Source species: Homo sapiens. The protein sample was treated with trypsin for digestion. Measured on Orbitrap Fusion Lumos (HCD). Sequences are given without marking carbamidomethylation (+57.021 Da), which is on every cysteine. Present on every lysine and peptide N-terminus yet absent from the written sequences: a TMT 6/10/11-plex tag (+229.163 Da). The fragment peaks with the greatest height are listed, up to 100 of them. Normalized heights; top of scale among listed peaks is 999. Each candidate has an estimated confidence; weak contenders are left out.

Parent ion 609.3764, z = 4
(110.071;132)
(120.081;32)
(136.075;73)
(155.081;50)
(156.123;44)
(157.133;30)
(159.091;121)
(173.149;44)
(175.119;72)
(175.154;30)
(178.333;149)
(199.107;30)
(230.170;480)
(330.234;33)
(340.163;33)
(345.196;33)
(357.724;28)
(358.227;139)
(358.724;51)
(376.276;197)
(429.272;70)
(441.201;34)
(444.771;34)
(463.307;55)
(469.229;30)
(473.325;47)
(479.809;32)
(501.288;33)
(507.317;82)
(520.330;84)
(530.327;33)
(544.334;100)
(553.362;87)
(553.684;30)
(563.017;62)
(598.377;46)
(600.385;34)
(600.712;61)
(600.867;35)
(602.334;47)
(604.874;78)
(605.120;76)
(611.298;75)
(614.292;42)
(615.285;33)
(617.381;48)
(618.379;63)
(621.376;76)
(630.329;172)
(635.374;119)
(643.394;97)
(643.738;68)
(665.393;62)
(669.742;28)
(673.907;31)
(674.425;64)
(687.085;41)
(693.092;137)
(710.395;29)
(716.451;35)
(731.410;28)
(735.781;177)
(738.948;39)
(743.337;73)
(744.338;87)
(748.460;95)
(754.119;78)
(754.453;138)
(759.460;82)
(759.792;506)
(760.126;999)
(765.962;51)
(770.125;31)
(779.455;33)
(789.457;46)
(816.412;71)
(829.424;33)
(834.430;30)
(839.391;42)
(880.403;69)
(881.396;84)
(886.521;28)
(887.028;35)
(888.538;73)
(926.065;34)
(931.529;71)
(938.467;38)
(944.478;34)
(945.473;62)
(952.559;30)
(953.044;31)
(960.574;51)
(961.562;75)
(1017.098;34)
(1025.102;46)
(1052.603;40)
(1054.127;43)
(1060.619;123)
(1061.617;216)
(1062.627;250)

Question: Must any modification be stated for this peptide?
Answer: No, there is none to report.

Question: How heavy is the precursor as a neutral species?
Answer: (m/z − 1.00728) × 4 = 2433.476 Da.

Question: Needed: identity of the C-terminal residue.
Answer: Residue: lysine (K).

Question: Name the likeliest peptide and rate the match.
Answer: {"QAAKTEIEKLQMK": "firm, 99%"}

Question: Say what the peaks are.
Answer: 230.170 intact tag, 330.234 a1, 358.227 b1, 376.276 y1, 479.809 b5²⁺, 507.317 y2, 544.334 b6²⁺, 553.362 y5²⁺, 563.017 b9³⁺, 600.712 b10³⁺, 600.867 b7²⁺, 604.874 parent-H2O⁴⁺, 605.120 parent-NH3⁴⁺, 635.374 y3, 643.394 b11³⁺, 665.393 b8²⁺, 674.425 y7²⁺, 687.085 b12³⁺, 693.092 y12³⁺, 738.948 y8²⁺, 748.460 y4

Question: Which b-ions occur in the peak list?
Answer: b1, b5, b6, b7, b8, b9, b10, b11 and b12.

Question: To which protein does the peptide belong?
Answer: Proteasome subunit alpha type-3 (PSMA3, P25788), residues 171 to 183.